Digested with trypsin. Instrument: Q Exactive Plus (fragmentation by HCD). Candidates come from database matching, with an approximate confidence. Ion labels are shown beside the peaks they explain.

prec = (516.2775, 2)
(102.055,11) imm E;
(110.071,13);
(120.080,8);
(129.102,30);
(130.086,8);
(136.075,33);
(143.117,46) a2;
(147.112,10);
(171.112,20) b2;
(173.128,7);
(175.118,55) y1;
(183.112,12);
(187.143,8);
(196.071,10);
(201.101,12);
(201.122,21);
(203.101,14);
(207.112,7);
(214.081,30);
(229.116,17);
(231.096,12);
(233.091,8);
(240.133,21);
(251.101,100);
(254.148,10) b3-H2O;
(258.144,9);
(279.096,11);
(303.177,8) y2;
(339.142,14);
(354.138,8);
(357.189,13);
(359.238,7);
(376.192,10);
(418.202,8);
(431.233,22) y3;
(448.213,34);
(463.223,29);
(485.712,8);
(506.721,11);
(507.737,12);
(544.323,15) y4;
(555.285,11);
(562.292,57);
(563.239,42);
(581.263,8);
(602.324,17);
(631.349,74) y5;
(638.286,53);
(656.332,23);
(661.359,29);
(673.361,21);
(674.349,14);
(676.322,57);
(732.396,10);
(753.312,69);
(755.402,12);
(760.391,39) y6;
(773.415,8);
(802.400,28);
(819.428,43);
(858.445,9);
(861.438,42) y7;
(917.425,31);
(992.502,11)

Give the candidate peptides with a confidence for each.
GLTESIQQR (prob. 0.99)

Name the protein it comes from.
Transport ATP-binding protein CydD (VC_1181, Q9KSS5), residues 525 to 533.

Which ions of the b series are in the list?
b2.

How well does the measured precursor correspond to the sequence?
Calculation gives m/z 516.2776, hence an error of -0.3 ppm.